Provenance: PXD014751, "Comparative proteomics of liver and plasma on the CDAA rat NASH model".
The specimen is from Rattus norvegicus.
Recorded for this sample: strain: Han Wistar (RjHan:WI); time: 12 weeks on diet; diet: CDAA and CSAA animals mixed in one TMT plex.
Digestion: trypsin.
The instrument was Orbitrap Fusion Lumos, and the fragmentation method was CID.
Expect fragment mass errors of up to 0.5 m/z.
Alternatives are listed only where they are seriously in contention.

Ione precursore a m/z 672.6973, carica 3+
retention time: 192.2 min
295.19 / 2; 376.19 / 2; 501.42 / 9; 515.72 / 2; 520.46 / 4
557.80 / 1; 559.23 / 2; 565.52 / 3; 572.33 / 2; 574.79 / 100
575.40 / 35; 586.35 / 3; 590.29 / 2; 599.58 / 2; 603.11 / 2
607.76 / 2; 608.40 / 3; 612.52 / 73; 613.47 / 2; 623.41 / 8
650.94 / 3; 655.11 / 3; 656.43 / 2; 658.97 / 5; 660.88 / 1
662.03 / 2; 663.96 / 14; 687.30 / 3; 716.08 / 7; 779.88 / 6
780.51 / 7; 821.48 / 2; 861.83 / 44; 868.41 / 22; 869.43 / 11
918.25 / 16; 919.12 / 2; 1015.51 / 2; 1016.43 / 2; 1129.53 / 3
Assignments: y4 = 586.35, y7 +PGQ = 868.41, y8 +F = 1015.51, b5 2+ = 501.42, b6 2+ +F = 574.79, b7 2+ +P = 623.41, b9 2+ +GQ = 716.08, b10 2+ +Q = 779.88, b11 2+ +Y = 861.83, b12 2+ +L = 918.25, y7 isotope = 869.43, y8 isotope = 1016.43
Putative peptide: [TMT6plex]-ADDK[TMT6plex]LFPGQQYLY
Estimated probability: 99%
Close rivals: n/a
Modifications: a TMT 6/10/11-plex tag on the N-terminus and a TMT 6/10/11-plex tag on K4
Calculated monoisotopic mass: 2015.0770 Da
Intensity explained: 55%
Bond coverage: 7 of 12
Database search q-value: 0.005
Source protein: Ceruloplasmin (Cp, P13635)
Residues: 145-157
Taxon: Rattus norvegicus
Observed mass: 2015.070 Da
Specificity: one end was not made by the enzyme
Order taken from the database: A1-L5, G8-Q9